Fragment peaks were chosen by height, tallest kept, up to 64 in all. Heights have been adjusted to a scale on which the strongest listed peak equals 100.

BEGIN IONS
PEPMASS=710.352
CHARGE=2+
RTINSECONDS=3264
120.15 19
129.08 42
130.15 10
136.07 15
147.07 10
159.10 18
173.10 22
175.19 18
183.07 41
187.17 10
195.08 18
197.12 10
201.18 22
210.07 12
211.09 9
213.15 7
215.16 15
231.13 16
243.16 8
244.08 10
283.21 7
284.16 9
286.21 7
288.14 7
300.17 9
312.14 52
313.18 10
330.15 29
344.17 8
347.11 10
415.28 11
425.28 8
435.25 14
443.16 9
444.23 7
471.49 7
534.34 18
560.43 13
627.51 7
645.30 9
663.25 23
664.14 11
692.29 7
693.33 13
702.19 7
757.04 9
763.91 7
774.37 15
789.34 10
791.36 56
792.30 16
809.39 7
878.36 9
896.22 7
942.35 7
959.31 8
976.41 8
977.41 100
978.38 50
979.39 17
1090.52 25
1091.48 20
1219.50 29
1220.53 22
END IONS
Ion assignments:
175.19: y1
435.25: y3
534.34: y4
663.25: y5
791.36: y6
977.41: y7
1090.52: y8
1219.50: y9
201.18: b2
330.15: b3
443.16: b4
286.21: y2-18
645.30: y5-18
774.37: y6-17
959.31: y7-18
183.07: b2-18
312.14: b3-18
425.28: b4-18
173.10: a2
415.28: a4
159.10: imm W
664.14: y5 13C
792.30: y6 13C
978.38: y7 13C
1091.48: y8 13C
1220.53: y9 13C
Candidates, best first:
- VTEIWQEVMQ(deam)R (good)
Modifications: deamidation on Q10; Molecular formula: C62H98N16O20S; Calculated monoisotopic mass: 1418.6864 Da; Explained intensity: 61%; Cleavages seen: 8 of 10; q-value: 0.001; Measured neutral mass: 1418.689 Da; Order taken from the database: V1-T2, M9-Q10

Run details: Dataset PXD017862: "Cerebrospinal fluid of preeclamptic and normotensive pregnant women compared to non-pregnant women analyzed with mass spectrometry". The sample was prepared from Homo sapiens. Conditions of this sample: material: cerebrospinal fluid; clinical group: non-pregnant. Protease: trypsin. These are HCD spectra acquired on Orbitrap Fusion Lumos. Expect fragment mass errors of up to 0.5 m/z.